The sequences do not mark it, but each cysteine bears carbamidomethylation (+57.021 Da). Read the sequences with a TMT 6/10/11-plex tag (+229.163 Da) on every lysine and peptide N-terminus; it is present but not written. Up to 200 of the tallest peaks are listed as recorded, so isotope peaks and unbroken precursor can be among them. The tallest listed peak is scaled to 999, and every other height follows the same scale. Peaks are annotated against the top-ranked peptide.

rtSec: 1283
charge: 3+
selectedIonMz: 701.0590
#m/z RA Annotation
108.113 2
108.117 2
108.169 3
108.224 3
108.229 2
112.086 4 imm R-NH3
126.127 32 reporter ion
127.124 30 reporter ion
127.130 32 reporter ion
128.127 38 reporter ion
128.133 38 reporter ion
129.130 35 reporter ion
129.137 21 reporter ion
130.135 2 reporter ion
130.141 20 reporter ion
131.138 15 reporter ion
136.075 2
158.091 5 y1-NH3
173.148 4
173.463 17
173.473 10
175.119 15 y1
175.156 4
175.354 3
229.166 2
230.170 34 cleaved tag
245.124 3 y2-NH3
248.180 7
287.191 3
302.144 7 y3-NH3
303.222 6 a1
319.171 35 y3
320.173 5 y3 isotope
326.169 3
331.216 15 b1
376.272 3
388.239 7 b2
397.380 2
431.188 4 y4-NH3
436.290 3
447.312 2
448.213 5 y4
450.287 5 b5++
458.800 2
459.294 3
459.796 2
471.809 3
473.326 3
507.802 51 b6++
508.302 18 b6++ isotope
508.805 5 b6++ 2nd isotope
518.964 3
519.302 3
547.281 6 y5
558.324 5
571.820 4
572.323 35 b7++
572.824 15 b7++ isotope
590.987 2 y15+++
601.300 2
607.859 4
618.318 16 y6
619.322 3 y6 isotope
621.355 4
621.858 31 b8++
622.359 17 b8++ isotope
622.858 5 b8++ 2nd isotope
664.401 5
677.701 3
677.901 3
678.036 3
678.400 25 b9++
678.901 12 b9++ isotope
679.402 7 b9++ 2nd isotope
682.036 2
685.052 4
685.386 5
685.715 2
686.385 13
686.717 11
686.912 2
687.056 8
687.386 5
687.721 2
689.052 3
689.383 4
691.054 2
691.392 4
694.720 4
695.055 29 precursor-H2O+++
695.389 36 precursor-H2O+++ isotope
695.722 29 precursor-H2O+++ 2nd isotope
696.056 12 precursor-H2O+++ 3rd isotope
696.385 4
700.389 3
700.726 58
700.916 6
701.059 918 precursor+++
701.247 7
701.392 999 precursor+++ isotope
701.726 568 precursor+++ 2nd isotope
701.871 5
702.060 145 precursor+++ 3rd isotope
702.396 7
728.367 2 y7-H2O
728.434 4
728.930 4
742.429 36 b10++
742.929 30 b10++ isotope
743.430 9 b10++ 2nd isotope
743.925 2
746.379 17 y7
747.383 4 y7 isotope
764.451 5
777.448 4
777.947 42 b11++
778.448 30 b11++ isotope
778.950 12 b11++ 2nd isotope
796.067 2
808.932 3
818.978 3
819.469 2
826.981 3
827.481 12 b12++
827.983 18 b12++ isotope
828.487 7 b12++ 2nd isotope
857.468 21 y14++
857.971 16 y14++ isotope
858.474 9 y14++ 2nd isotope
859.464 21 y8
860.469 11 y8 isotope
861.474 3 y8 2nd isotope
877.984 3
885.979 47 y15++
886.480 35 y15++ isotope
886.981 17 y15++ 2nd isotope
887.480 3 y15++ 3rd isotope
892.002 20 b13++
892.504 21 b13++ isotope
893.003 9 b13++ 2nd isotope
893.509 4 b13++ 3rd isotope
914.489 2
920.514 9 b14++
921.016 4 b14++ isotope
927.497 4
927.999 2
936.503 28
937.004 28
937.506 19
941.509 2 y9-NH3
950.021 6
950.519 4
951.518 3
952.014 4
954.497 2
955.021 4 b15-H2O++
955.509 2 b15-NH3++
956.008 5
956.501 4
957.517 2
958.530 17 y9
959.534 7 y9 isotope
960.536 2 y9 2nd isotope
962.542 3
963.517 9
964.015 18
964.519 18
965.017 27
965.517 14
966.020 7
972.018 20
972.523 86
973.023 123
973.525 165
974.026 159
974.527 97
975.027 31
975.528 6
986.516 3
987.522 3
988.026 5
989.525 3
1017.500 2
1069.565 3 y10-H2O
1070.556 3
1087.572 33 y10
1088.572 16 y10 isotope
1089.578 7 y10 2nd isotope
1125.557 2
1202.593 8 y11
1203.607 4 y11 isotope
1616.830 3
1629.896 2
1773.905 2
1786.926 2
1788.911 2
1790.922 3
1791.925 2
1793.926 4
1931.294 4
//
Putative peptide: TGPGKDEVLQAVEGSR (secure)
Modified residues: only the fixed ones | Formula: C84[13C]8H155N23[15N]2O30 | Share of listed intensity explained: 76% | Bonds covered: 13 of 15 | From protein: G domain-containing protein (CTHT_0071850, G0SFR6) | Neutral mass: 2100.155 Da | Stretches of unproven order: P3-K5

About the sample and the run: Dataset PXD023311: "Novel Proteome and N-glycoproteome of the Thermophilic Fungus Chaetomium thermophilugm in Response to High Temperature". Organism(s): Thermochaetoides thermophila. Proteolytic enzyme: trypsin. How were the spectra acquired? On Q Exactive Plus, using HCD.